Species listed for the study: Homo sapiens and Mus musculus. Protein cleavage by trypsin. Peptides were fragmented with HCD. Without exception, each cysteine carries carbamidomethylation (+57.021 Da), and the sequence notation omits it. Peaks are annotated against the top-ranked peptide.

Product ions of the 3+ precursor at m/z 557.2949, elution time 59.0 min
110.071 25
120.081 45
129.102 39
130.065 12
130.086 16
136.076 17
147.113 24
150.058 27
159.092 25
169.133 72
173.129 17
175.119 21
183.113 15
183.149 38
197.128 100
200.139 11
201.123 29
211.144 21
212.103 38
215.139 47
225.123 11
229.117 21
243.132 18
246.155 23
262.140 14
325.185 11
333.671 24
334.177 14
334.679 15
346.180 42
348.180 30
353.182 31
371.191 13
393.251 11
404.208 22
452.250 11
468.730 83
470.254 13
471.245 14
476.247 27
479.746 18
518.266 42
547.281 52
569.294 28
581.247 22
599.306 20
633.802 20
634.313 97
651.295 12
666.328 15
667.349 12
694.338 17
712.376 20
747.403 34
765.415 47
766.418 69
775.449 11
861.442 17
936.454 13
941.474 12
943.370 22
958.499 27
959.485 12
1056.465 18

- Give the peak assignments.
  175.119 -> y1; 246.155 -> y2; 476.247 -> y4; 547.281 -> y5; 634.313 -> y6; 747.403 -> y7; 861.442 -> y8; 958.499 -> y9; 479.746 -> y9²⁺; 243.132 -> b2; 371.191 -> b3; 470.254 -> b4; 599.306 -> b5; 712.376 -> b6; 941.474 -> y9-NH3; 471.245 -> y9-NH3²⁺; 225.123 -> b2-H2O; 353.182 -> b3-H2O; 452.250 -> b4-H2O; 215.139 -> a2; 325.185 -> int. LPN

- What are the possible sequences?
  EIQVELPNLSATEAR, probability 99%

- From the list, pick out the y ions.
  y1, y2, y4, y5, y6, y7, y8 and y9.

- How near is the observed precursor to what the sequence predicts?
  m/z calculated: 557.2967. Resulting error: -3.2 ppm.